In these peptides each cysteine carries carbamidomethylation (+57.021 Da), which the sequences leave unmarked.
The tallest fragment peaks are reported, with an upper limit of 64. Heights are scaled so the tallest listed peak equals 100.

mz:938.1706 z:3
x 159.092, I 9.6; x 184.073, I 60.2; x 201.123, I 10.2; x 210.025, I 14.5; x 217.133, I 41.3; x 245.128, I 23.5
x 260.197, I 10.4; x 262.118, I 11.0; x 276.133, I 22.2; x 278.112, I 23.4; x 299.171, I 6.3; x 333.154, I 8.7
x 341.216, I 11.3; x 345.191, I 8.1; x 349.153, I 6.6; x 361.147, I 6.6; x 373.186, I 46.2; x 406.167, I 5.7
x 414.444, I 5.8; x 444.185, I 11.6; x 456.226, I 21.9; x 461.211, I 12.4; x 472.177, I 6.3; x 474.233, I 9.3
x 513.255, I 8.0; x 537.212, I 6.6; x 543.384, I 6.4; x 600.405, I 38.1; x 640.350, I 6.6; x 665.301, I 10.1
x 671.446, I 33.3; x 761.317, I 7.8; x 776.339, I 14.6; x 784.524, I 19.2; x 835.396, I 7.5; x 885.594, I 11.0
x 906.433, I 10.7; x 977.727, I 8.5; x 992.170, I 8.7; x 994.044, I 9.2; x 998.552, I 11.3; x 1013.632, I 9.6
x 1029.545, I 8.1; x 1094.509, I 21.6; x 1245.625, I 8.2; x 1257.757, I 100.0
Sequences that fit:
1. YNAGMLQGFQFNALPFQTLAGGLLLK (probable)
Backbone bonds with an ion: 11 of 25; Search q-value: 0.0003
Interpreted peaks: 260.197: y2, 278.112: b2, 299.171: int(LQG), 333.154: int(QGF), 341.216: int(GGLL), 349.153: b3, 373.186: int(PFQ), 406.167: b4, 461.211: int(QGFQ), 474.233: int(PFQT), 537.212: b5, 543.384: y5, 600.405: y6, 671.446: y7, 761.317: b7-NH3, 784.524: y8, 1013.632: y10, 1257.757: y12

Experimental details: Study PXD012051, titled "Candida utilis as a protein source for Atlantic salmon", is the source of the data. Species: Salmo salar. Atlantic salmon were fed a fishmeal control diet or diets with soybean meal and/or Candida utilis yeast to study distal intestine responses and plasma proteome changes. Plasma from four fish per diet (fishmeal, soybean meal, soybean meal plus 200 g/kg C. utilis, fishmeal plus 200 g/kg C. utilis) was sampled after 30 days of feeding and analysed by label-free proteomics. The sample: material: blood plasma. Protein cleavage by trypsin. Instrument of acquisition: Q Exactive.